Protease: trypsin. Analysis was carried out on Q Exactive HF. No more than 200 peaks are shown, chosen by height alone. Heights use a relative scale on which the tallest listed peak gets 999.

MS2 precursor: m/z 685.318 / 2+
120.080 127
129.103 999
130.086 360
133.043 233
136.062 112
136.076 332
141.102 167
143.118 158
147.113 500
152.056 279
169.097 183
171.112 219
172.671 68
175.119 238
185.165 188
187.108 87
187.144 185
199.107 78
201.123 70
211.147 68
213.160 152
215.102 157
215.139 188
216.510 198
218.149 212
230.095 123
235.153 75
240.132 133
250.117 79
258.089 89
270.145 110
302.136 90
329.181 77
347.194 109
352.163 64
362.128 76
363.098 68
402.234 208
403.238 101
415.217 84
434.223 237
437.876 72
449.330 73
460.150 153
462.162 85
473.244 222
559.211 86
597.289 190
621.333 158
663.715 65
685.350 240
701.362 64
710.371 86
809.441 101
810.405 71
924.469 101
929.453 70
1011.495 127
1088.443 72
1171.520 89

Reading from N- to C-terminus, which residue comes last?
The residue is lysine (K).

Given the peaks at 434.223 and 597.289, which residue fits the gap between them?
The separation is 163.066, consistent with tyrosine (Y) at residue mass 163.063.

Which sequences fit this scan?
TPC(cam)SDVLYSEAK (high, 99%)

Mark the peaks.
147.113 -> y1+ +K | 218.149 -> y2+ +A | 347.194 -> y3+ +E | 434.223 -> y4+ +S | 597.289 -> y5+ +Y | 710.371 -> y6+ +L | 809.441 -> y7+ +V | 924.469 -> y8+ +D | 1011.495 -> y9+ +S | 1171.520 -> y10+ +C(cam) | 199.107 -> b2+ +TP | 129.103 -> y1-H2O+ | 130.086 -> y1-NH3+ | 201.123 -> y2-NH3+ | 329.181 -> y3-H2O+ | 171.112 -> a2+ | 302.136 -> int(SDV) | 363.098 -> int(C(cam)SD) | 415.217 -> int(SDVL) | 460.150 -> int(PC(cam)SD) | 462.162 -> int(C(cam)SDV) | 133.043 -> imm(C(cam)) | 136.076 -> imm(Y)

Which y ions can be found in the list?
y1, y2, y3, y4, y5, y6, y7, y8, y9 and y10.

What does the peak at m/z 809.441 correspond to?
The ion at m/z 809.441 is y7+, corresponding to the last 7 residues (VLYSEAK), charge 1+.

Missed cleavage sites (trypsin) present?
Zero missed sites.